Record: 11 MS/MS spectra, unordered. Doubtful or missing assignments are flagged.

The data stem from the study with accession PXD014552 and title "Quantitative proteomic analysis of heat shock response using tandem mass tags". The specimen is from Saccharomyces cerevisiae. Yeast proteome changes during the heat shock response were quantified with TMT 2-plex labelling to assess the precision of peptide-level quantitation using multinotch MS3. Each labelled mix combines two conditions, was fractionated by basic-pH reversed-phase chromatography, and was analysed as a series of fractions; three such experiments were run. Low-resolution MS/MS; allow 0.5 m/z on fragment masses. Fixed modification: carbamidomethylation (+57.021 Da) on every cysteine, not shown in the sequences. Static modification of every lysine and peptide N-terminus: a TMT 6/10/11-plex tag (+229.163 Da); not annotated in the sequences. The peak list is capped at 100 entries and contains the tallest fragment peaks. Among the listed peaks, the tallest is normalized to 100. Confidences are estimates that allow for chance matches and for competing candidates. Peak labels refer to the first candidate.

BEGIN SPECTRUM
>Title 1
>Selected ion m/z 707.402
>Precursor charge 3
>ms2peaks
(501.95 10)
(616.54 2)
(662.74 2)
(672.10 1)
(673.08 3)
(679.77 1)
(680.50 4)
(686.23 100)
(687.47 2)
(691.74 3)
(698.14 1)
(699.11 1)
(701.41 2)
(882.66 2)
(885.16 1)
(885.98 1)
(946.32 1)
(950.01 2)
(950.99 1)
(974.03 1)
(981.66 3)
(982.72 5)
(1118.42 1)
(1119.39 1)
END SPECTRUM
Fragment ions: none made
Match: unidentified

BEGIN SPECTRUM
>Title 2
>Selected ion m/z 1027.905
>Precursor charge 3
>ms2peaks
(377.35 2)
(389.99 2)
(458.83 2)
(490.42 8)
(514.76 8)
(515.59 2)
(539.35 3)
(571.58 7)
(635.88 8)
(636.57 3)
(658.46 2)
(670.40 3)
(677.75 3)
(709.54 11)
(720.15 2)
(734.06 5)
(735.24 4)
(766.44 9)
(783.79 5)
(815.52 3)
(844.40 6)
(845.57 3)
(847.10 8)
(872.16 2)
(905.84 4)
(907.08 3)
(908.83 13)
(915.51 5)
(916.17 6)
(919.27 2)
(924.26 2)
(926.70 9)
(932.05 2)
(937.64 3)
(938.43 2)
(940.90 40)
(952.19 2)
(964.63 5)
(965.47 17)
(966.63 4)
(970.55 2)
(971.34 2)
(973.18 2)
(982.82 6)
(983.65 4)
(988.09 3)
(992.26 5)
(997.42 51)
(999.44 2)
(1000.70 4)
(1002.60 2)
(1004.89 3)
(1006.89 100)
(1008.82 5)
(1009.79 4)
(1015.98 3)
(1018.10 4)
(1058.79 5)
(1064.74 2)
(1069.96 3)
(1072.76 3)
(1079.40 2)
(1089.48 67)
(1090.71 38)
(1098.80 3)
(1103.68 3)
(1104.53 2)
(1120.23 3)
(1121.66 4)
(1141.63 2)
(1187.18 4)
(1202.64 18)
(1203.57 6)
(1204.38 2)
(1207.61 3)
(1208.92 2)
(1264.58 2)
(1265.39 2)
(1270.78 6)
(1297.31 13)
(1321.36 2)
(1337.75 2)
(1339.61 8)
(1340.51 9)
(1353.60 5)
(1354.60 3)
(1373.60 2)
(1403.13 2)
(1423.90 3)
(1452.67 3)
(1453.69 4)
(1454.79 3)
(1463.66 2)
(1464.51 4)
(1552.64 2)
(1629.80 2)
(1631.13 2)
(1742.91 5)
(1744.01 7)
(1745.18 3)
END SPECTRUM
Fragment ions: y_10 (1089.48); y_11 +L (1202.64); y_12 +H (1339.61); y_13 +L (1452.67); b_1 +F (377.35); b_2 +L (490.42); b_4 +PA (658.46); b_6 +AD (844.40); b_7 +A (915.51); b_8²⁺ +L (514.76); b_9 +L (1141.63); b_10 +E (1270.78); b_13 +M[+15.9949]IV (1629.80); b_14 +L (1742.91); b_15²⁺ +H (940.90); b_16²⁺ +L (997.42); b_20²⁺ (1187.18); y_6 or b_11²⁺ (709.54); b_6+i (845.57); y_11+i (1203.57)
Match: FLPAADALLEM[+15.9949]IVLHLPSPVTAQAYR
Match probability: 99%
Calculated mass: 3080.6936 Da; Intensity explained: 37%; Backbone bonds with an ion: 13 of 25; Protein match: Elongation factor 2 (EFT1, P32324)

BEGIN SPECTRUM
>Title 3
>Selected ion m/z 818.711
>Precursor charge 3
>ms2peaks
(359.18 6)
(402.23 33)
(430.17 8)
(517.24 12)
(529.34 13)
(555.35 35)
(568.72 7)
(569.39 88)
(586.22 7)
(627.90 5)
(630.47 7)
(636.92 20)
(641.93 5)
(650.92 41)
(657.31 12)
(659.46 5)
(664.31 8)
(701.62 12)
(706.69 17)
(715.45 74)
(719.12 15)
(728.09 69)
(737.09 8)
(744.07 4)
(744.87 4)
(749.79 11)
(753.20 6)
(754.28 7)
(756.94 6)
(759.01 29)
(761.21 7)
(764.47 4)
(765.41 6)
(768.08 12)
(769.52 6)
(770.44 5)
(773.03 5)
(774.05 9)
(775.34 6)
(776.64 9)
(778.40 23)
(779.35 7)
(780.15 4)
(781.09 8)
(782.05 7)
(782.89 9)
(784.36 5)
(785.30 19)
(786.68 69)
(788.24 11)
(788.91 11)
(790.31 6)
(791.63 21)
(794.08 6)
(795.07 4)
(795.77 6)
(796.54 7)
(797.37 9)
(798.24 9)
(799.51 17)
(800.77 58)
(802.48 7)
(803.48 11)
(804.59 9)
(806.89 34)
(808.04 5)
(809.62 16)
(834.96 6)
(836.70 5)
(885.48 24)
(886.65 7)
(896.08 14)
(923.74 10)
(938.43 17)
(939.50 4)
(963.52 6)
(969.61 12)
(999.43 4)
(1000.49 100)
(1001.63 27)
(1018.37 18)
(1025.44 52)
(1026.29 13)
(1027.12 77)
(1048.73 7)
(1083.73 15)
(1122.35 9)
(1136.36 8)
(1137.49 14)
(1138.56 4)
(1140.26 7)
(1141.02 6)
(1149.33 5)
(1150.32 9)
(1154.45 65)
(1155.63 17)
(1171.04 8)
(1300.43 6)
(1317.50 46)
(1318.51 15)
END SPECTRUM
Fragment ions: y_3 +INR (402.23); y_4 +D (517.24); y_5 +F (664.31); y_6 +N (778.40); y_7 +C (938.43); y_8 +S (1025.44); y_9 +E (1154.45); y_10 +Y (1317.50); y_10²⁺ (659.46); y_11²⁺ +H (728.09); y_12²⁺ +D (785.30); y_13²⁺ +V (834.96); y_16²⁺ +GAE (963.52); b_1 +E (359.18); b_2 +A (430.17); b_3 +V (529.34); b_5 +GA (657.31); b_7 +EV (885.48); b_8 +D (1000.49); b_9²⁺ +H (569.39); b_10²⁺ +Y (650.92); b_11²⁺ +E (715.45); b_12²⁺ +S (759.01); b_14²⁺ +CN (896.08); b_15²⁺ +F (969.61); b_16²⁺ +D (1027.12); b_17²⁺ +I (1083.73); b_9 or y_9-NH3 (1137.49); y_6+i (779.35); b_7+i (886.65); y_7+i (939.50); b_8+i (1001.63); y_8+i (1026.29); y_9+i (1155.63); y_10+i (1318.51)
Match: EAVGAEVDHYESCNFDINR
Match probability: 99%
Calculated mass: 2453.1120 Da; Intensity explained: 58%; Backbone bonds with an ion: 16 of 18; Protein match: Carboxypeptidase Y (PRC1, P00729)

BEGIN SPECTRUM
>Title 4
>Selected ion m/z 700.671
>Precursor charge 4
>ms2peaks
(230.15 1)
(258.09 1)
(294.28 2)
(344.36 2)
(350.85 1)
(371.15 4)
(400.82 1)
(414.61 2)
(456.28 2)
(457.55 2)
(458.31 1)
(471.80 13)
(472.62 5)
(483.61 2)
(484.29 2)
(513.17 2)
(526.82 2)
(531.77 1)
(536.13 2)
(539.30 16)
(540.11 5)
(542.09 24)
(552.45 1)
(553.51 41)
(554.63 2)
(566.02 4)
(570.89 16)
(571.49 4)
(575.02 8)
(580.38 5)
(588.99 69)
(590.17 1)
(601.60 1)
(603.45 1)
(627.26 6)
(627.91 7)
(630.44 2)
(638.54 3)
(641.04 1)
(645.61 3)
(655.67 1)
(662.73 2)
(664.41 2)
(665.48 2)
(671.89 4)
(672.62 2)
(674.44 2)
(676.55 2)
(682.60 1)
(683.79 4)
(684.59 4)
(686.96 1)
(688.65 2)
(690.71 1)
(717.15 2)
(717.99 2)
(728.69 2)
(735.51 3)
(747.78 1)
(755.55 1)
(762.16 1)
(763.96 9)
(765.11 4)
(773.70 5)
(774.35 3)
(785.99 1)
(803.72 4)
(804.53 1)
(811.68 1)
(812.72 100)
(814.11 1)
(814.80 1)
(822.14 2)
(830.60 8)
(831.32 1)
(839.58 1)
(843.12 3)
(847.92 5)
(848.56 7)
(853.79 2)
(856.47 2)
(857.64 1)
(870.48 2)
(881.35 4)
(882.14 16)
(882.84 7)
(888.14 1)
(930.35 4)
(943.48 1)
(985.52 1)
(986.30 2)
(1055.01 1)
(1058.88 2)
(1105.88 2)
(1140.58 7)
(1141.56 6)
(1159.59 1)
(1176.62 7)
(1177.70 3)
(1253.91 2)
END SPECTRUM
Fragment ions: y_8 (1140.58); y_8²⁺ (570.89); y_11²⁺ +CIL (763.96); y_12²⁺ +P (812.72); y_12³⁺ (542.09); y_13²⁺ +A (847.92); b_1²⁺ +K (294.28); b_5²⁺ (471.80); b_6²⁺ +Y (553.51); b_7 +A (1176.62); b_7²⁺ (588.99); b_11²⁺ (830.60); a_2 (672.62); y_8+i (1141.56); b_7+i (1177.70)
Match: KLGANYAPCILPQLQAAKR
Match probability: 99%
Calculated mass: 2798.6562 Da; Intensity explained: 57%; Backbone bonds with an ion: 6 of 18; Protein match: Branched-chain-amino-acid aminotransferase, mitochondrial (BAT1, P38891)

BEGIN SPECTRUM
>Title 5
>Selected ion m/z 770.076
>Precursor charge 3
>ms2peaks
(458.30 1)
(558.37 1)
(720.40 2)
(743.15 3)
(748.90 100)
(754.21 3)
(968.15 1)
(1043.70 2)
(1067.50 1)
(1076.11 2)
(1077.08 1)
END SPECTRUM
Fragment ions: none made
Match: unidentified

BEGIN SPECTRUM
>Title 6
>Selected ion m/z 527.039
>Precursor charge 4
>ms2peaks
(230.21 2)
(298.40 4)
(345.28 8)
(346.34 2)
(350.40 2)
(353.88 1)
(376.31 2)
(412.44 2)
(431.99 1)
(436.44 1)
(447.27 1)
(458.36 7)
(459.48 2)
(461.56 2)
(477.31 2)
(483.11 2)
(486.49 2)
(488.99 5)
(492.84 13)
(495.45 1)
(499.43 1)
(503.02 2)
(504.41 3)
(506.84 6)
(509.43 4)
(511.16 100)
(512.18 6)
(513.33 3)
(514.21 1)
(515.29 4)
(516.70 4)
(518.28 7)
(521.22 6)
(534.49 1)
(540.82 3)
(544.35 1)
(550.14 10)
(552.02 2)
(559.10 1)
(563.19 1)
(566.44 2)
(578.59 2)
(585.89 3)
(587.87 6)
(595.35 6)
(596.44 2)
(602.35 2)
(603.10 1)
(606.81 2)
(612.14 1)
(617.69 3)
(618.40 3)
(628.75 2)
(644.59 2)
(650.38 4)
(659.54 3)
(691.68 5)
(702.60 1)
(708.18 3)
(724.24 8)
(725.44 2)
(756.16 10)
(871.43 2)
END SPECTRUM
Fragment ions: y_4 (458.36); y_5 +H (595.35); y_9²⁺ (708.18); b_8²⁺ (756.16); b_9³⁺ +H (550.14); y_3 or b_1 (345.28); y_4+i (459.48); y_5+i (596.44)
Match: DM[+15.9949]AQKWFEHLGIR
Match probability: 99%
Calculated mass: 2104.1294 Da; Intensity explained: 16%; Backbone bonds with an ion: 3 of 12; Protein match: Glycerol-1-phosphate phosphohydrolase 2 (GPP2, P40106)

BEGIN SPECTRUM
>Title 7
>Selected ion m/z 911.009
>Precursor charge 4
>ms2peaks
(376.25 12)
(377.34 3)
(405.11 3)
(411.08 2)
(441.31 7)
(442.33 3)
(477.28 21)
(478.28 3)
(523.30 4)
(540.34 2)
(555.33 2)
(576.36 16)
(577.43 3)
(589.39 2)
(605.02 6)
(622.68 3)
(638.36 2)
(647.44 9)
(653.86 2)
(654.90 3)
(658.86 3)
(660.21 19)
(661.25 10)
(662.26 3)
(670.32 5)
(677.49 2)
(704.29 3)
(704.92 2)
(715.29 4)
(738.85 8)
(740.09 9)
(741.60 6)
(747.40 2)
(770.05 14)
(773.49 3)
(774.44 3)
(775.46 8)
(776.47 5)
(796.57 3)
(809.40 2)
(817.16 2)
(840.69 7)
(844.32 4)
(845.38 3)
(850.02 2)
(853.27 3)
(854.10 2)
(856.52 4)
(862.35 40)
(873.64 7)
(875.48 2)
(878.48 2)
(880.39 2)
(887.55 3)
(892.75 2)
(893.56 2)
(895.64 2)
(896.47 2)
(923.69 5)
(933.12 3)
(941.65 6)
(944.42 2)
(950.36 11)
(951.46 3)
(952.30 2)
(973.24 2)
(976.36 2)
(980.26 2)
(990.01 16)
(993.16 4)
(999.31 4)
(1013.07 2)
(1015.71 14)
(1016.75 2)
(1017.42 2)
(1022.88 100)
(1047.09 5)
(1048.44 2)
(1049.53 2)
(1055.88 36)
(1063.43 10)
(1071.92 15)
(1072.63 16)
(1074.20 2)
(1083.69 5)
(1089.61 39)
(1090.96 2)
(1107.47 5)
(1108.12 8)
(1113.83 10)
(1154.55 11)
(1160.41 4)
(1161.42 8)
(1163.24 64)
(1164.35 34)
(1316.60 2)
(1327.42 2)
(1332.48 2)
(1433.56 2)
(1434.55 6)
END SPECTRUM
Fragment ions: y_1 +K (376.25); y_2 +T (477.28); y_3 +V (576.36); y_4 +A (647.44); y_5 +Q (775.46); y_10²⁺ (658.86); y_19²⁺ (1327.42); b_4 (747.40); b_5 +Q (875.48); b_12²⁺ (990.01); b_13²⁺ +F (1063.43); b_14²⁺ +T (1113.83); b_15²⁺ +V (1163.24); b_15-NH3²⁺ or b_15-H2O²⁺ (1154.55); y_1+i (377.34); y_2+i (478.28); y_3+i (577.43)
Match: ELM[+15.9949]QQIENFEKIFTVPTETLQAVTK
Match probability: 99%
Calculated mass: 3640.0042 Da; Intensity explained: 25%; Backbone bonds with an ion: 12 of 24; Protein match: Hexokinase-2 (HXK2, P04807)

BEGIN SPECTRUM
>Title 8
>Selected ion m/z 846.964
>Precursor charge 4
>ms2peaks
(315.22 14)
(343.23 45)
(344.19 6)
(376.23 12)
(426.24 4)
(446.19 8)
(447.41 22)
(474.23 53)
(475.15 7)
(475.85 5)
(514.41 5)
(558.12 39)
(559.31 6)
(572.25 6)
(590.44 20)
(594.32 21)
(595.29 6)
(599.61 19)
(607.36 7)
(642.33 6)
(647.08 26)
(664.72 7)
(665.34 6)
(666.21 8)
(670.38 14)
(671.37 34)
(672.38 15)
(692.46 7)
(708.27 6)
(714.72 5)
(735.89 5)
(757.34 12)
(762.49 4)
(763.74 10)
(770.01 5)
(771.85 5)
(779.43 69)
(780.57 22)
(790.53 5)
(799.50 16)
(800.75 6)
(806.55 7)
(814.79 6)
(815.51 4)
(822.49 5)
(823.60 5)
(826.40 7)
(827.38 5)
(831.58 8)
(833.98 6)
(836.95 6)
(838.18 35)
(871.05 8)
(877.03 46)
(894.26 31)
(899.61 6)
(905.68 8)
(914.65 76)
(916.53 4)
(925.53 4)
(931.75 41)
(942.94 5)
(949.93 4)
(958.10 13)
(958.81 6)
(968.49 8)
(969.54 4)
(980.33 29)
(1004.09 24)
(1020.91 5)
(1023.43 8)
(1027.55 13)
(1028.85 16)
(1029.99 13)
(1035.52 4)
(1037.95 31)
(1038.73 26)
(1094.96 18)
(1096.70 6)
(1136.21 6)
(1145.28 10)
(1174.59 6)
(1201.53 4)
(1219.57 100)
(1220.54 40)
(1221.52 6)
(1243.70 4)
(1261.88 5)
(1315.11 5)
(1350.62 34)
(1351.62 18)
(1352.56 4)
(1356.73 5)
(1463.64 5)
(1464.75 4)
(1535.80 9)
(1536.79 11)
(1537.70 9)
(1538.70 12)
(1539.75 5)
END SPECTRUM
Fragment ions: y_1 +K (376.23); y_2 +A (447.41); y_3 +F (594.32); y_4 +Y (757.34); y_11²⁺ (894.26); y_12²⁺ +Q (958.10); y_13²⁺ +C (1037.95); y_14²⁺ +L (1094.96); y_15²⁺ +T (1145.28); y_15³⁺ (763.74); b_4 (671.37); b_7 +PSL (968.49); b_9²⁺ +QT (599.61); b_11²⁺ +LC (735.89); b_3 or y_5²⁺ (558.12); b_16²⁺ or y_13-H2O²⁺ (1028.85); y_3+i (595.29); b_4+i (672.38); b_7+i (969.54)
Match: NTILPSLQTLCQDEDVDVKYFAK
Match probability: 99%
Calculated mass: 3383.8255 Da; Intensity explained: 22%; Backbone bonds with an ion: 11 of 22; Protein match: Protein phosphatase PP2A regulatory subunit A (TPD3, P31383)

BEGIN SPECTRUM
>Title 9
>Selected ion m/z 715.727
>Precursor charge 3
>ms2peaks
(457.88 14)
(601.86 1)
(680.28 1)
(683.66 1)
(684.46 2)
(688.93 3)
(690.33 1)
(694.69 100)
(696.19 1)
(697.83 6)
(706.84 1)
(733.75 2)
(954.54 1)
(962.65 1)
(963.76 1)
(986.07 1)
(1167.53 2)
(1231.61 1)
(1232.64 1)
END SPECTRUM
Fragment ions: none made
Match: unidentified

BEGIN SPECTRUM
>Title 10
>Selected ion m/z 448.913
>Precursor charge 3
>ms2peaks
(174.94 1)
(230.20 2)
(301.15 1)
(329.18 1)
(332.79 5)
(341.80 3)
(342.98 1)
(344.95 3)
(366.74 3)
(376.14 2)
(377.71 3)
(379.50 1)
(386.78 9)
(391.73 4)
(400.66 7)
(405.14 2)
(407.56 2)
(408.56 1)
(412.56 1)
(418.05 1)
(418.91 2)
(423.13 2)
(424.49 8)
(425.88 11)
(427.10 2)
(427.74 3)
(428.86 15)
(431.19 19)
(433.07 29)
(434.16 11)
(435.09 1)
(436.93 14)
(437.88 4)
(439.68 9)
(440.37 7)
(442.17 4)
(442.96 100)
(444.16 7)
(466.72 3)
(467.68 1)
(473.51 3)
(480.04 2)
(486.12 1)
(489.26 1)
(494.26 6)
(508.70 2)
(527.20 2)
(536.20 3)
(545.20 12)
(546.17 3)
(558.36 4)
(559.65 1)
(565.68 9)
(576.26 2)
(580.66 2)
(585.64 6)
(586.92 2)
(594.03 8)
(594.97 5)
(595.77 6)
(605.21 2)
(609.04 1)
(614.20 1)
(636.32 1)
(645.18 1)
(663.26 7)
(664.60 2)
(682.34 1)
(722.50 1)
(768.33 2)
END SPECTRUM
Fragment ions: y_5 (545.20); y_6²⁺ +H (341.80); y_8²⁺ +SS (428.86); b_3 +VCS (576.26); b_4 +S (663.26); b_5²⁺ +H (400.66); b_8²⁺ +TGL (536.20); parent-H2O³⁺ (442.96); y_5+i (546.17)
Match: VCSSHTGLVR
Match probability: 99%
Calculated mass: 1343.7183 Da; Intensity explained: 38%; Backbone bonds with an ion: 5 of 9; Protein match: Small ribosomal subunit protein uS14B (RPS29B, P41058)

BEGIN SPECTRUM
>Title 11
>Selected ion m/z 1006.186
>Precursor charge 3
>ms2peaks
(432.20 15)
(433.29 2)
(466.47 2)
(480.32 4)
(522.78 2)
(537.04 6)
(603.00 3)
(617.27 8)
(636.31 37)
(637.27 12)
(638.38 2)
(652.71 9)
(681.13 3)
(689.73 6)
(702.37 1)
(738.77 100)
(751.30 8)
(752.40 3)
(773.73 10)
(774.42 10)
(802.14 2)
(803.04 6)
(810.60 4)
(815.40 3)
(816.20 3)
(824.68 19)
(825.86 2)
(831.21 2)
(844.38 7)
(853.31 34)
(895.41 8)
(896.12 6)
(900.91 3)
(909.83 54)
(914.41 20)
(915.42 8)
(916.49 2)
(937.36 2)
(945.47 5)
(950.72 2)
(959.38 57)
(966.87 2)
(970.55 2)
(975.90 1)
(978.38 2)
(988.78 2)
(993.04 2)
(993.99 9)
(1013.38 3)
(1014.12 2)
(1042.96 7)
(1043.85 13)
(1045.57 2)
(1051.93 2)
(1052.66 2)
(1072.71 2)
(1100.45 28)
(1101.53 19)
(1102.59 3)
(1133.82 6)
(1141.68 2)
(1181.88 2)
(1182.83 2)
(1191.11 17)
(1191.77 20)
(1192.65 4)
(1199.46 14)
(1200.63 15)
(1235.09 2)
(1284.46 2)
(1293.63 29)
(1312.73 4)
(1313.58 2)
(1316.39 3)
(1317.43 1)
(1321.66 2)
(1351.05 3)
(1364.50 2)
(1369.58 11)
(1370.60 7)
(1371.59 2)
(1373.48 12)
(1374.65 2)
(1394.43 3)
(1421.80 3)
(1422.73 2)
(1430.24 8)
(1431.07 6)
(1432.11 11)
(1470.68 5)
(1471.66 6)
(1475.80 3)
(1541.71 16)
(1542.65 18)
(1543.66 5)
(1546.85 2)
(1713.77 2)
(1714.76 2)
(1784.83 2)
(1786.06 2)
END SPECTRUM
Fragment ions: y_5 (636.31); y_6 +D (751.30); y_7 +Y (914.41); y_8 +V (1013.38); y_9 +S (1100.45); y_10 +V (1199.46); y_11 +L (1312.73); y_12 +G (1369.58); y_13 +T (1470.68); y_14 +A (1541.71); y_16 +GD (1713.77); y_17 +A (1784.83); y_22²⁺ (1293.63); b_2 +SD (432.20); b_5²⁺ +GKL (480.32); b_6 +L (1072.71); b_7²⁺ +C (617.27); b_8²⁺ +A (652.71); b_10 +GD (1475.80); b_10²⁺ (738.77); b_11 +A (1546.85); b_11²⁺ (774.42); b_12²⁺ +T (824.68); b_13²⁺ +G (853.31); b_14²⁺ +L (909.83); b_15²⁺ +V (959.38); b_19²⁺ (1191.11); b_22²⁺ +SYN (1373.48); b_23²⁺ +P (1421.80); b_12-H2O²⁺ (815.40); b_16-NH3²⁺ or b_16-H2O²⁺ (993.99); b_2+i (433.29); y_5+i (637.27); y_6+i (752.40); y_7+i (915.42); y_9+i (1101.53); y_11+i (1313.58); y_12+i (1370.60); y_13+i (1471.66); y_14+i (1542.65); y_16+i (1714.76)
Match: SDGKLLCAGDATGLVSVYDSYNPR
Match probability: 99%
Calculated mass: 3015.5377 Da; Intensity explained: 72%; Backbone bonds with an ion: 17 of 23; Protein match: U3 small nucleolar RNA-associated protein 15 (UTP15, Q04305)